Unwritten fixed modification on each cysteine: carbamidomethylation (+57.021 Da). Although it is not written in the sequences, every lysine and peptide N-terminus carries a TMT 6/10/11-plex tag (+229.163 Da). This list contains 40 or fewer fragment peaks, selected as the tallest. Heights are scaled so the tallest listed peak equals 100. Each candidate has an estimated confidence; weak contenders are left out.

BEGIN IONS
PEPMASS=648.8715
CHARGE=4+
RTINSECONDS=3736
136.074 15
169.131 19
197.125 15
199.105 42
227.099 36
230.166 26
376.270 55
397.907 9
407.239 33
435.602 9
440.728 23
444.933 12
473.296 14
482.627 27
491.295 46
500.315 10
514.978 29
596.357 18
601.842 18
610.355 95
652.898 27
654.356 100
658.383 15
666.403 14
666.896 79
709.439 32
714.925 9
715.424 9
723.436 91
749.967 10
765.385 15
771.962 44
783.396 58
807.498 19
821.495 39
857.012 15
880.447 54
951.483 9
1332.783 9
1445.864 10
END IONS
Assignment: KFAREEIIPVAPEYDK (confident)
Modifications: only the fixed ones; Elemental formula: C112[13C]12H197N24[15N]3O32; Error: -14.0 ppm; Explained intensity: 87%; Bonds covered: 10 of 15; Species: Mus musculus; Order not shown by the fragments: K1-E6
Fragment assignments:
136.074 → imm Y
169.131 → int PV-CO
197.125 → int PV
199.105 → int PE-CO
227.099 → int PE
230.166 → cleaved tag
376.270 → y(1)
407.239 → b(6) 3+
440.728 → y(5) 2+
444.933 → b(7) 3+
482.627 → b(8) 3+
491.295 → y(2)
514.978 → b(9) 3+
601.842 → b(6)-NH3 2+
610.355 → b(6) 2+
654.356 → y(3)
658.383 → b(7)-NH3 2+
666.896 → b(7) 2+
714.925 → b(8)-NH3 2+
715.424 → b(8)-NH3 2+ 13C
723.436 → b(8) 2+
765.385 → y(4)-H2O
771.962 → b(9) 2+
783.396 → y(4)
821.495 → b(10) 2+
857.012 → b(11) 2+
880.447 → y(5)
951.483 → y(6)
1332.783 → b(7)
1445.864 → b(8)

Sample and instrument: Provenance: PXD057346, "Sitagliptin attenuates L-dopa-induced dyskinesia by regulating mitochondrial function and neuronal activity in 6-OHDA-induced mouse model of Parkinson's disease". The sample was obtained from Mus musculus. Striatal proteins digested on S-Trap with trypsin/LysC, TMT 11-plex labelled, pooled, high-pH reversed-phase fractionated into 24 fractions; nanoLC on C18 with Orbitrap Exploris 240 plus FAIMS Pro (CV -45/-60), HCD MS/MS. Sample conditions: run type: fraction series; material: striatum; mixed conditions: vehicle + L-dopa and sitagliptin + L-dopa; fraction: fraction 07. Proteolytic enzyme: trypsin. MS2 spectra: HCD, acquired on Orbitrap Exploris 240.